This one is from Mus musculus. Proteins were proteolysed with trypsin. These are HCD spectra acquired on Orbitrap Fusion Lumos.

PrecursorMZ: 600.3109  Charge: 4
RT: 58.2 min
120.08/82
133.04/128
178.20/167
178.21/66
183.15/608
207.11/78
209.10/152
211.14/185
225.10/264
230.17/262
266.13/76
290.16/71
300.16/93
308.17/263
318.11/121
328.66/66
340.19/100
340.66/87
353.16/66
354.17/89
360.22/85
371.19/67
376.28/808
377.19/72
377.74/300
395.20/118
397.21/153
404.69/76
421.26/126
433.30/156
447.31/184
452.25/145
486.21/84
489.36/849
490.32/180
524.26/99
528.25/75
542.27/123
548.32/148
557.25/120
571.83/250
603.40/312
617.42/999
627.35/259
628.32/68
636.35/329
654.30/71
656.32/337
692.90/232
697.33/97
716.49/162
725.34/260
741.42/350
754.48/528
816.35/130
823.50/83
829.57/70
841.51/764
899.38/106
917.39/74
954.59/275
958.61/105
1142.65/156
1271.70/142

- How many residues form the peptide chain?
  Length: 19 residues.

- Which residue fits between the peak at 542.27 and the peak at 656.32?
  The observed gap, 114.05, agrees with the residue mass of asparagine (N), 114.04.

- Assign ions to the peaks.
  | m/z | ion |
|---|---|
| 376.28 | y1 |
| 489.36 | y2 |
| 617.42 | y3 |
| 754.48 | y4 |
| 377.74 | y4++ |
| 841.51 | y5 |
| 421.26 | y5++ |
| 954.59 | y6 |
| 1142.65 | y8 |
| 571.83 | y8++ |
| 1271.70 | y9 |
| 636.35 | y9++ |
| 692.90 | y10++ |
| 741.42 | y11++ |
| 308.17 | b3 |
| 395.20 | b4 |
| 542.27 | b5 |
| 656.32 | b6 |
| 328.66 | b6++ |
| 816.35 | b7 |
| 917.39 | b8 |
| 823.50 | y5-H2O |
| 627.35 | y9-H2O++ |
| 290.16 | b3-H2O |
| 377.19 | b4-H2O |
| 524.26 | b5-H2O |
| 899.38 | b8-H2O |
| 628.32 | a6 |
| 183.15 | internal-PI-CO |
| 209.10 | internal-AH |
| 211.14 | internal-PI |
| 225.10 | internal-HS |
| 266.13 | internal-HQ |
| 300.16 | internal-IEG |
| 318.11 | internal-EGM |
| 340.19 | internal-PIE |
| 353.16 | internal-SHQ |
| 397.21 | internal-PIEG |
| 486.21 | internal-HSFN |
| 528.25 | internal-PIEGM |
| 120.08 | imm. F |
| 133.04 | imm. C(cam) |
| 230.17 | intact tag |

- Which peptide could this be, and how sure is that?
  {"VAHSFNC(+57.02)TPIEGMLSHQLK(+229.16)": "secure"}

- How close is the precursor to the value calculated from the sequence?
  Against the calculated m/z of 600.3107, the error is +0.4 ppm.

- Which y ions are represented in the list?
  y1, y2, y3, y4, y5, y6, y8, y9, y10 and y11.